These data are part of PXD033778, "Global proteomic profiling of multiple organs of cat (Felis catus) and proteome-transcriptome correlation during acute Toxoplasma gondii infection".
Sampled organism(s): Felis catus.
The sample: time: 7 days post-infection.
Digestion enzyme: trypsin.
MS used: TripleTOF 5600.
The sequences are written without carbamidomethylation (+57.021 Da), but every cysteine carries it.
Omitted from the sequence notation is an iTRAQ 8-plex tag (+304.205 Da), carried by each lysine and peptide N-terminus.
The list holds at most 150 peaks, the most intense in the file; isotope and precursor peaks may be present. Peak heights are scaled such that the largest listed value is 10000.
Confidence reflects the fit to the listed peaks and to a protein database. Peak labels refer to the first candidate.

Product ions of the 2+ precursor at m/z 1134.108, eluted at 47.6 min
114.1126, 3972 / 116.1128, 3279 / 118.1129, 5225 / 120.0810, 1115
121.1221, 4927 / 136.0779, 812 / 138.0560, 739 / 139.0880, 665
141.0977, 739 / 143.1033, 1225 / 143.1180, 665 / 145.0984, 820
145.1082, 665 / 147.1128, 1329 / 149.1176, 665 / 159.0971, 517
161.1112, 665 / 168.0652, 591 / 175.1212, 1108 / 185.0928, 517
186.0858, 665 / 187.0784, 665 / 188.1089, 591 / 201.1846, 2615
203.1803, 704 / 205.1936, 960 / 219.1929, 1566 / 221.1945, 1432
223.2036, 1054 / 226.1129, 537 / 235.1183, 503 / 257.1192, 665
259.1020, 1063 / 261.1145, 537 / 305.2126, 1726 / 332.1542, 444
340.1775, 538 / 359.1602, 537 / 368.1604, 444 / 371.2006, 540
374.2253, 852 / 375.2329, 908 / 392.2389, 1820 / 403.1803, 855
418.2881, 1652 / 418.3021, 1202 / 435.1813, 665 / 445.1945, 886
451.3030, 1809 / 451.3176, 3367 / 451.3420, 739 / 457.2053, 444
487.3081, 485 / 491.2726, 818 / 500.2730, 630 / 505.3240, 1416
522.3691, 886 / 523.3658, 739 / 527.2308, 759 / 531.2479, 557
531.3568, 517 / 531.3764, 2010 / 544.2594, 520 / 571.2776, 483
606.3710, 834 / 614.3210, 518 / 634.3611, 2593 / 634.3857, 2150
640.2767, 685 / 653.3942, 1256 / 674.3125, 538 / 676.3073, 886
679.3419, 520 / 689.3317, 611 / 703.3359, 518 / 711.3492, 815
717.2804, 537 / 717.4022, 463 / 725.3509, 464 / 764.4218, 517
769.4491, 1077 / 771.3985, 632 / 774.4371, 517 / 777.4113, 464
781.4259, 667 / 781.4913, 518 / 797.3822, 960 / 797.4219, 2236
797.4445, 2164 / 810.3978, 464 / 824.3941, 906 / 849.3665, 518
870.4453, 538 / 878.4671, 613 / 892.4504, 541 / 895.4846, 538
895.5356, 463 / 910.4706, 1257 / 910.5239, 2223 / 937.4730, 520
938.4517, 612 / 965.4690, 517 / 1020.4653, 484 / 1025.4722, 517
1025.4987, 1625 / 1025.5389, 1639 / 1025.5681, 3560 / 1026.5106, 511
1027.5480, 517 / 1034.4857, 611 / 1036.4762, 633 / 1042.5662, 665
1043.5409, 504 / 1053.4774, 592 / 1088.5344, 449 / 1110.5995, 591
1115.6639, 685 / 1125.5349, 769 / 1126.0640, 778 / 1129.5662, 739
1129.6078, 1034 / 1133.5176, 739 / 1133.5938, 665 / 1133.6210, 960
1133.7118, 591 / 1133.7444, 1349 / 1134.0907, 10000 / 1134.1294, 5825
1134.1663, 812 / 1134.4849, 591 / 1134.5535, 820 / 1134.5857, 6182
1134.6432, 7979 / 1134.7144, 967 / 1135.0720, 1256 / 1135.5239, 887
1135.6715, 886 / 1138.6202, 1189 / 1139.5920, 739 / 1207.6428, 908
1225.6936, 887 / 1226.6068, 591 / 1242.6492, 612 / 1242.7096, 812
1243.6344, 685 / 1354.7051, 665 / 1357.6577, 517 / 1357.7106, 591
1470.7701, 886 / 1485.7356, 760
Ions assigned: 451.3176 y1+, 653.3942 y3+, 895.4846 y5+, 1042.5662 y6+, 1129.6078 y7+, 1357.7106 y9+, 679.3419 y9++, 1470.7701 y10+, 392.2389 b1+, 505.3240 b2+, 634.3611 b3+, 797.4445 b4+, 910.5239 b5+, 1025.5389 b6+, 1138.6202 b7+, 764.4218 y4-NH3+, 878.4671 y5-NH3+, 487.3081 b2-H2O+, 1207.6428 b8-H2O+, 1354.7051 b9-H2O+, 606.3710 a3+, 136.0779 immonium Y, 305.2126 whole tag, 114.1126 reporter ion, 116.1128 reporter ion, 118.1129 reporter ion, 121.1221 reporter ion
First choice: SLEYLDLSFNQMAK
Posterior probability: 99%
Formula: C88[13C]14H163N23[15N]2O30S
Calculated monoisotopic mass: 2266.2129 Da
Bond coverage: 11 of 13
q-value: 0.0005
Precursor neutral mass: 2266.201 Da
Stretches of unproven order: N10-Q11, M12-A13